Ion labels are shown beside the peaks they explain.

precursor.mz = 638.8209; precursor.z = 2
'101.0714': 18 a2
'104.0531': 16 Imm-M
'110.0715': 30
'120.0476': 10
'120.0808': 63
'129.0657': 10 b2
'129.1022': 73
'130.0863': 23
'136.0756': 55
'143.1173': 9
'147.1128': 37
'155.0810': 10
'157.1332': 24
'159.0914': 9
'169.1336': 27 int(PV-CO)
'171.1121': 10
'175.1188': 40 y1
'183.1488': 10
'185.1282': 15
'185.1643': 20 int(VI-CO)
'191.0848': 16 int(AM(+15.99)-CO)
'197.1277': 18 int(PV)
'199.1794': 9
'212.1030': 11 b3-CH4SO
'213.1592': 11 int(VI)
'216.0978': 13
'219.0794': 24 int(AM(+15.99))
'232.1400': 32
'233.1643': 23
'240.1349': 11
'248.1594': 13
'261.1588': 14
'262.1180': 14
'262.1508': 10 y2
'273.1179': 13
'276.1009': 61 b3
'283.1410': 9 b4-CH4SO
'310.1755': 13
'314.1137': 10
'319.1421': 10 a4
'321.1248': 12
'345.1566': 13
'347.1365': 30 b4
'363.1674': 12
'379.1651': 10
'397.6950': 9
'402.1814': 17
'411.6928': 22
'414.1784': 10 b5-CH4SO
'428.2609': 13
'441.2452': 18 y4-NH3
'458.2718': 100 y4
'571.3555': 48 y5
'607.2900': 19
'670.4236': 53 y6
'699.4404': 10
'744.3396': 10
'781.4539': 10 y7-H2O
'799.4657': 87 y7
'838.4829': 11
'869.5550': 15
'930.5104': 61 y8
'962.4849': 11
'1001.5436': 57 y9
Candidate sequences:
#1 GAM(+15.99)AMEVIPVSR [0.99]
Theoretical neutral mass: 1275.6315 Da | Share of listed intensity explained: 52% | Cleavages seen: 9 of 11 | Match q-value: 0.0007 | Stretches of unproven order: G1-A2, P9-V10

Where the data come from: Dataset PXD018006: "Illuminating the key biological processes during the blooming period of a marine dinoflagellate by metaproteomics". Sample organism: Prorocentrum donghaiense. The sample: material: cells (field phytoplankton); setting: coastal sea, dinoflagellate bloom area; extract: tryptic peptides, high-pH reversed-phase fraction. The sample was digested using trypsin. The peptide ions were fragmented by HCD; the mass spectrometer was Q Exactive HF.